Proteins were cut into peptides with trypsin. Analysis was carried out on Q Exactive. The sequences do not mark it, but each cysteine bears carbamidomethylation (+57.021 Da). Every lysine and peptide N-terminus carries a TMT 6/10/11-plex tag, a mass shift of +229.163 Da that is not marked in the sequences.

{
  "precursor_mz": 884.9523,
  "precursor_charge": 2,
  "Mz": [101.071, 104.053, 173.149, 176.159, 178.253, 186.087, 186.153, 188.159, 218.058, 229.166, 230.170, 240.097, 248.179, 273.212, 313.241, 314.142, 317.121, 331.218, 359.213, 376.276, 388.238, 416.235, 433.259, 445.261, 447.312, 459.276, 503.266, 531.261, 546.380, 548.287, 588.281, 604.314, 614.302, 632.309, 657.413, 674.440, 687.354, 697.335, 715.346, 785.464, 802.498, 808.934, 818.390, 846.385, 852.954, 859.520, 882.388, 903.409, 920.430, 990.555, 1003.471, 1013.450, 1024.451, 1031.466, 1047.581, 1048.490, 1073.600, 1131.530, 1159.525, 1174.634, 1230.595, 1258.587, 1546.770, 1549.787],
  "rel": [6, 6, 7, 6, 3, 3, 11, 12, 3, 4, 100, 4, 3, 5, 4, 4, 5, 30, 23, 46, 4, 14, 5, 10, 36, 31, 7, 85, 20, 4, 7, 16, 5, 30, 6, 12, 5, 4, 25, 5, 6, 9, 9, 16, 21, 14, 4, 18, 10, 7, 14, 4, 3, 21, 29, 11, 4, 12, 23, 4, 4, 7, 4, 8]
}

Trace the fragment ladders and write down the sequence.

Precursor: m/z 884.9523; charge: 2+; neutral mass: 1767.890 Da.

The y ladder begins at 19.018 (water plus a proton) and is read from the C-terminus:
y1 376.276: +357.258 = K(+229.16)
y2 447.312: +71.036 = A
y3 546.380: +99.068 = V
y4 674.440: +128.060 = Q
y5 802.498: +128.058 = Q
y6 859.520: +57.022 = G
y7 990.555: +131.035 = M
Step from the last y ion to MH+: 778.34 = a stretch that the mass alone does not identify

From a start of one proton (1.007), the b ions read from the N-terminal end:
b1 359.213: +358.206 = E with the terminal +229.16
b2 416.235: +57.022 = G
b3 531.261: +115.026 = D
b4 632.309: +101.048 = T

From b 632.309, y 990.555 and the neutral mass: 147.04 = M(+15.99)

For the matched peptide, EGDTM[Oxidation]MGQQVAK, the calculated mass is 1767.890 Da.

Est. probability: 95%
Ion assignments: Q immonium (101.071) | M immonium (104.053) | internal GQ (186.087) | tag ion (230.170) | a1 (331.218) | b1 (359.213) | y1 (376.276) | a2 (388.238) | b2 (416.235) | y2 (447.312) | a3 (503.266) | b3 (531.261) | y3 (546.380) | a4 (604.314) | b4-H2O (614.302) | b4 (632.309) | y4-NH3 (657.413) | y4 (674.440) | y11-NH3++ (697.335) | b5-CH4SO (715.346) | y5-NH3 (785.464) | y5 (802.498) | b6-CH4SO (846.385) | precursor-CH4SO++ (852.954) | y6 (859.520) | b7-CH4SO (903.409) | y7 (990.555) | b8-CH4SO (1031.466) | y8-CH4SO (1073.600) | b9-CH4SO (1159.525) | b10-CH4SO (1258.587)